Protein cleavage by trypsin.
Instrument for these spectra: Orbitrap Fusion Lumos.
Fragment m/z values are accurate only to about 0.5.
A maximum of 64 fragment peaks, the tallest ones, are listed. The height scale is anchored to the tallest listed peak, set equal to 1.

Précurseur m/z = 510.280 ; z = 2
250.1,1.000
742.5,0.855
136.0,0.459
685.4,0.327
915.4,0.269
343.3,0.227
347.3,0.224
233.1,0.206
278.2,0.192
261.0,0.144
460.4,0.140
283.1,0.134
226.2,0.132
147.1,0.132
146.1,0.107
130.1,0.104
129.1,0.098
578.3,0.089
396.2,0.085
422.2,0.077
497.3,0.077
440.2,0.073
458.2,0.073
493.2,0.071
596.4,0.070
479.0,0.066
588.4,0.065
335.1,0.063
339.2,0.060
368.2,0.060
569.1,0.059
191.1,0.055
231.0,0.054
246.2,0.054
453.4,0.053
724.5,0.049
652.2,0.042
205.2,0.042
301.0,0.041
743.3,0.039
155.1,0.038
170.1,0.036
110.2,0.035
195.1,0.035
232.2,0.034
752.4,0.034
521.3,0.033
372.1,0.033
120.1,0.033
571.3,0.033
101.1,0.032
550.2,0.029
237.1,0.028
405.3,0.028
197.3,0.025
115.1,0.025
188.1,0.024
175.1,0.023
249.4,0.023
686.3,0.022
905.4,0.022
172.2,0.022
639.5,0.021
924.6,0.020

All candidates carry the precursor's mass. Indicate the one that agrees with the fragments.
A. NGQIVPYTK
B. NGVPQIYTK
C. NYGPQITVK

Option C, NYGPQITVK.

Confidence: 0.99
Assignments: y1 +K (147.1), y2 +V (246.2), y3 +T (347.3), y4 +I (460.4), y5 +Q (588.4), y6 +P (685.4), y6^2 (343.3), y7 +G (742.5), y8^2 +Y (453.4), b2 +NY (278.2), b3 +G (335.1), y1-H2O (129.1), y1-NH3 (130.1), y7-H2O (724.5), b2-NH3 (261.0), a2 (250.1), Imm-Y (136.0), y6 13C (686.3), y7 13C (743.3)